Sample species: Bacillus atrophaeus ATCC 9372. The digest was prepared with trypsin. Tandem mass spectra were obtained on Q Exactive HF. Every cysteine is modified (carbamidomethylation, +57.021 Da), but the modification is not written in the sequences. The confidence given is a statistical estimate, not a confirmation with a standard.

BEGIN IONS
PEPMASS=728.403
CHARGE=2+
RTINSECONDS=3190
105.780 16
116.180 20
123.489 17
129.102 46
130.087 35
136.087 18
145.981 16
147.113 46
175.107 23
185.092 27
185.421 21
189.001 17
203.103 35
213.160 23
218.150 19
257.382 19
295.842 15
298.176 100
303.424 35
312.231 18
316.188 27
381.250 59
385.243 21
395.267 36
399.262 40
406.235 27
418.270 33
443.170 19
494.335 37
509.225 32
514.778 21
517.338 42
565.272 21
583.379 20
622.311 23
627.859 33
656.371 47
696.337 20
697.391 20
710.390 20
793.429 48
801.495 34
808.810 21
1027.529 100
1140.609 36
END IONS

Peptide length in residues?
Length: 13 residues.

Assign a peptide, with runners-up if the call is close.
TTLLSFHHLSTAK (firm, 99%)

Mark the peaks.
147.113	y1
218.150	y2
406.235	y4
656.371	y6
793.429	y7
1027.529	y9
1140.609	y10
203.103	b2
316.188	b3
129.102	y1-H2O
130.087	y1-NH3
185.092	b2-H2O
298.176	b3-H2O
175.107	a2
509.225	internal-SFHH

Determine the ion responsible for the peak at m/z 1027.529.
m/z 1027.529 is identified as y9, representing the last 9 residues (SFHHLSTAK), charge 1+.

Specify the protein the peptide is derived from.
Response regulator aspartate phosphatase (BATR1942_09930, A0ABN3ZBF2), residues 142 to 154.

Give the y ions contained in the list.
y1, y2, y4, y6, y7, y9 and y10.

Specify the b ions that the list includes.
b2 and b3.